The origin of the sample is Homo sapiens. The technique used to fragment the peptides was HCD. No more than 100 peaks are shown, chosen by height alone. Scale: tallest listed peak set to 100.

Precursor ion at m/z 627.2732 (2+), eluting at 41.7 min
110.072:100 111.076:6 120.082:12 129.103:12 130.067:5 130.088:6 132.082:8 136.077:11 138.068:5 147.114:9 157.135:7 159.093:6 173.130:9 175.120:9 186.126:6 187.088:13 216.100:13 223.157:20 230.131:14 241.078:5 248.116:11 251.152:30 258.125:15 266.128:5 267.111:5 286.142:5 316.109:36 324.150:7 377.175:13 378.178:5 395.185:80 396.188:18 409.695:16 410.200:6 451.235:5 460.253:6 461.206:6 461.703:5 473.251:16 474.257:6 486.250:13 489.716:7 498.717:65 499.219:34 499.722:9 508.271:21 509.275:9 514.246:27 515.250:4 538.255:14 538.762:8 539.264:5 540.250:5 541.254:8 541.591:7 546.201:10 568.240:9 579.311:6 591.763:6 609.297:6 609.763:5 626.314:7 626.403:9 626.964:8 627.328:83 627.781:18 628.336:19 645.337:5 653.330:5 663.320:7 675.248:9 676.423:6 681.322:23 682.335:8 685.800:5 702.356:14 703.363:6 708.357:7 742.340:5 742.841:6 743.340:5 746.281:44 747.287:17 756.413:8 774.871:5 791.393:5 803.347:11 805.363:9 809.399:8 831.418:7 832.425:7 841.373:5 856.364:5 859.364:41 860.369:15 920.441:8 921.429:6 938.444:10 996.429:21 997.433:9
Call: AWHLAETEHC[+57.0215]
Conf.: confident, 99%
Mods: carbamidomethylation on C10 | Molecular formula: C54H76N16O17S | Calculated monoisotopic mass: 1252.5295 Da | Precursor mass error: +1.9 ppm | Intensity explained: 55% | Bonds covered: 9 of 9 | From protein: Tumor necrosis factor receptor superfamily member 3 (LTBR, P36941) | Location: 409-418 | Protein's organism: Homo sapiens | Order not fixed by the main ion series: none
Assigned peaks:
- 316.109: y2
- 546.201: y4
- 675.248: y5
- 746.281: y6
- 859.364: y7
- 996.429: y8
- 498.717: y8 2+
- 591.763: y9 2+
- 258.125: b2
- 395.185: b3
- 508.271: b4
- 579.311: b5
- 708.357: b6
- 809.399: b7
- 938.444: b8
- 538.255: b9 2+
- 489.716: y8-H2O 2+
- 377.175: b3-H2O
- 791.393: b7-H2O
- 920.441: b8-H2O
- 230.131: a2
- 223.157: internal HL-CO
- 251.152: internal HL
- 267.111: internal EH
- 324.150: internal WH
- 451.235: internal HLAE
- 110.072: H immonium
- 159.093: W immonium
- 111.076: H immonium isotope
- 378.178: b3-H2O isotope
- 396.188: b3 isotope
- 499.219: y8 2+ isotope
- 499.722: y8 2+ 2nd isotope
- 509.275: b4 isotope
- 747.287: y6 isotope
- 860.369: y7 isotope
- 997.433: y8 isotope